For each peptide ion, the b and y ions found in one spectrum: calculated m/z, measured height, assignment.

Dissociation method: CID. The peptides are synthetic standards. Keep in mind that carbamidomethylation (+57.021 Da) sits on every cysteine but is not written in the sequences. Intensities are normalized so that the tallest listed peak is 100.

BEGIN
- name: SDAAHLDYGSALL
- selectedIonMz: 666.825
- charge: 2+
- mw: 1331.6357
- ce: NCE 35
#1 {601.2778, 100} (b12^2)
#2 {544.7358, 33} (b11^2)
#3 {1088.4644, 32} (b11)
#4 {623.3399, 6} (y6)
#5 {710.3104, 6} (b7)
#6 {873.3737, 6} (b8)
#7 {245.1860, 5} (y2)
#8 {1017.4272, 5} (b10)
#9 {565.7957, 4} (y11^2)
#10 {1201.5483, 4} (b12)
#11 {460.2766, 2} (y5)
#12 {509.2173, 2} (b10^2)
#13 {595.2834, 2} (b6)
#14 {930.3952, 2} (b9)
#15 {316.2231, 1} (y3)
#16 {482.1994, 1} (b5)
END

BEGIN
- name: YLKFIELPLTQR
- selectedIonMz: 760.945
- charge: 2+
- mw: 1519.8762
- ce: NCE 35
#1 {622.8717, 100} (y10^2)
#2 {614.3621, 83} (y5)
#3 {969.5728, 71} (y8)
#4 {1116.6411, 69} (y9)
#5 {856.4887, 68} (y7)
#6 {727.4461, 43} (y6)
#7 {907.5287, 40} (b7)
#8 {552.3181, 36} (b4)
#9 {1117.6656, 34} (b9)
#10 {665.4021, 29} (b5)
#11 {794.4447, 20} (b6)
#12 {405.2496, 8} (b3)
#13 {679.4138, 8} (y11^2)
#14 {454.2680, 7} (b7^2)
#15 {1244.7361, 6} (y10)
#16 {502.7944, 5} (b8^2)
#17 {277.1547, 4} (b2)
#18 {558.8242, 4} (y9^2)
#19 {397.7260, 3} (b6^2)
#20 {404.2252, 3} (y3)
#21 {517.3093, 3} (y4)
#22 {673.8896, 3} (b11^2)
#23 {303.1775, 2} (y2)
#24 {485.2900, 2} (y8^2)
#25 {559.3364, 2} (b9^2)
#26 {609.8603, 2} (b10^2)
#27 {1346.7719, 2} (b11)
#28 {1004.5815, 1} (b8)
#29 {1218.7133, 1} (b10)
END

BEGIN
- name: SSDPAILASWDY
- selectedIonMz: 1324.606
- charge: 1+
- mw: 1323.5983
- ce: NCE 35
#1 {1028.5048, 100} (b10)
#2 {755.3934, 81} (b8)
#3 {1143.5317, 58} (b11)
#4 {842.4254, 55} (b9)
#5 {684.3563, 45} (b7)
#6 {1035.5145, 39} (y9)
#7 {754.3406, 37} (y6)
#8 {867.4247, 14} (y7)
#9 {571.2722, 11} (b6)
#10 {1150.5415, 6} (y10)
#11 {641.2566, 5} (y5)
#12 {458.1881, 3} (b5)
#13 {483.1874, 2} (y3)
#14 {570.2195, 2} (y4)
#15 {938.4618, 1} (y8)
END

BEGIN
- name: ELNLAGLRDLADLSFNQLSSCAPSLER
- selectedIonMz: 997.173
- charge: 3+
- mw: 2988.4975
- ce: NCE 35
#1 {601.3304, 100} (y5)
#2 {1195.0945, 94} (b22^2)
#3 {1196.5999, 68} (y21^2)
#4 {832.3982, 52} (y7)
#5 {919.4302, 51} (y8)
#6 {1006.4622, 48} (y9)
#7 {672.3675, 47} (y6)
#8 {1159.5759, 37} (b21^2)
#9 {1394.7638, 28} (b13)
#10 {935.9865, 26} (b17^2)
#11 {1119.5463, 24} (y10)
#12 {1079.5605, 18} (b20^2)
#13 {1166.6528, 16} (b11)
#14 {1062.0073, 15} (y19^2)
#15 {1095.6157, 13} (b10)
#16 {1260.6292, 13} (y23^2)
#17 {1343.6788, 13} (b25^2)
#18 {798.3777, 12} (y14^2)
#19 {912.4332, 12} (y16^2)
#20 {1281.6797, 12} (b12)
#21 {1361.6478, 12} (y12)
#22 {1408.2002, 12} (b26^2)
#23 {1225.1106, 11} (y22^2)
#24 {1247.6049, 11} (y11)
#25 {741.4016, 10} (b14^2)
#26 {814.9358, 10} (b15^2)
#27 {867.5047, 10} (b8)
#28 {1140.0579, 10} (y20^2)
#29 {871.9572, 9} (b16^2)
#30 {982.5316, 9} (b9)
#31 {681.3275, 8} (y12^2)
#32 {754.8618, 8} (y13^2)
#33 {854.9198, 8} (y15^2)
#34 {947.9518, 8} (y17^2)
#35 {1036.0446, 8} (b19^2)
#36 {1243.6208, 8} (b23^2)
#37 {1374.1927, 8} (y25^2)
#38 {1481.7958, 8} (b14)
#39 {583.8300, 6} (b11^2)
#40 {641.3435, 6} (b12^2)
#41 {711.4036, 6} (b7)
#42 {1287.1368, 6} (b24^2)
#43 {1317.1713, 5} (y24^2)
#44 {417.2456, 4} (y3)
#45 {504.2776, 4} (y4)
#46 {697.8856, 4} (b13^2)
#47 {470.2609, 3} (b4)
#48 {548.3115, 3} (b10^2)
#49 {560.2768, 3} (y10^2)
#50 {598.3195, 3} (b6)
#51 {624.3061, 3} (y11^2)
#52 {1508.7162, 3} (y13)
#53 {1595.7483, 3} (y14)
#54 {1628.8643, 3} (b15)
#55 {304.1616, 2} (y2)
#56 {357.1768, 2} (b3)
#57 {503.7347, 2} (y9^2)
#58 {541.2980, 2} (b5)
#59 {1742.9072, 2} (b16)
#60 {460.2187, 1} (y8^2)
#61 {1430.7347, 1} (y26^2)
END

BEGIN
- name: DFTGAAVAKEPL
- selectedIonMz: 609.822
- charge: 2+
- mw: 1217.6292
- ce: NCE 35
#1 {990.4891, 100} (b10)
#2 {229.1547, 40} (y2)
#3 {557.3293, 37} (y5)
#4 {662.3144, 24} (b7)
#5 {486.2922, 23} (y4)
#6 {733.3515, 23} (b8)
#7 {656.3978, 15} (y6)
#8 {727.4349, 14} (y7)
#9 {563.2460, 13} (b6)
#10 {861.4465, 13} (b9)
#11 {544.2745, 12} (b11^2)
#12 {492.2089, 8} (b5)
#13 {358.1973, 6} (y3)
#14 {478.7742, 5} (y10^2)
#15 {855.4935, 5} (y9)
#16 {956.5411, 4} (y10)
#17 {263.1026, 2} (b2)
#18 {364.1503, 2} (b3)
#19 {798.4720, 2} (y8)
#20 {495.7482, 1} (b10^2)
#21 {552.3084, 1} (y11^2)
END

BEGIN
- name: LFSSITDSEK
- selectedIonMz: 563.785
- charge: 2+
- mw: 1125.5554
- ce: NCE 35
#1 {866.4102, 100} (y8)
#2 {261.1598, 27} (b2)
#3 {579.2620, 18} (y5)
#4 {779.3781, 12} (y7)
#5 {548.3079, 10} (b5)
#6 {478.2144, 7} (y4)
#7 {692.3461, 7} (y6)
#8 {348.1918, 6} (b3)
#9 {363.1874, 4} (y3)
#10 {1013.4786, 3} (y9)
#11 {435.2238, 2} (b4)
#12 {507.2429, 2} (y9^2)
#13 {649.3555, 2} (b6)
#14 {764.3825, 2} (b7)
#15 {433.7087, 1} (y8^2)
#16 {980.4571, 1} (b9)
END

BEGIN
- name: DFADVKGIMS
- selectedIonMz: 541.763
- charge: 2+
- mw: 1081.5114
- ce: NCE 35
#1 {489.2417, 100} (b9^2)
#2 {820.4233, 86} (y8)
#3 {846.4356, 80} (b8)
#4 {977.4761, 50} (b9)
#5 {749.3862, 45} (y7)
#6 {263.1026, 35} (b2)
#7 {237.0903, 29} (y2)
#8 {449.1667, 27} (b4)
#9 {634.3593, 27} (y6)
#10 {410.7153, 23} (y8^2)
#11 {334.1397, 21} (b3)
#12 {484.2495, 20} (y9^2)
#13 {535.2908, 20} (y5)
#14 {548.2351, 17} (b5)
#15 {676.3301, 12} (b6)
#16 {407.1959, 9} (y4)
#17 {733.3515, 6} (b7)
#18 {423.7214, 5} (b8^2)
#19 {317.6833, 3} (y6^2)
#20 {367.1794, 3} (b7^2)
#21 {375.1967, 3} (y7^2)
#22 {268.1490, 2} (y5^2)
END

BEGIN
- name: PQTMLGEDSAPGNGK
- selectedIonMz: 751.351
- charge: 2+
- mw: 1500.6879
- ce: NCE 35
#1 {472.2514, 100} (y5)
#2 {931.4116, 86} (y10)
#3 {1276.5837, 42} (y13)
#4 {1044.4956, 34} (y11)
#5 {1030.4509, 33} (b10)
#6 {630.3206, 31} (y7)
#7 {872.3818, 22} (b8)
#8 {543.2885, 19} (y6)
#9 {571.2908, 17} (b5)
#10 {327.1663, 15} (b3)
#11 {1175.5361, 15} (y12)
#12 {874.3901, 14} (y9)
#13 {226.1186, 11} (b2)
#14 {745.3475, 11} (y8)
#15 {458.2068, 10} (b4)
#16 {437.6987, 5} (y9^2)
#17 {959.4139, 5} (b9)
#18 {757.3549, 4} (b7)
#19 {1298.5681, 4} (b13)
#20 {375.1987, 3} (y4)
#21 {628.3123, 3} (b6)
#22 {702.8248, 3} (y14^2)
#23 {318.1772, 2} (y3)
#24 {638.7955, 1} (y13^2)
#25 {1127.5038, 1} (b11)
#26 {1355.5896, 1} (b14)
END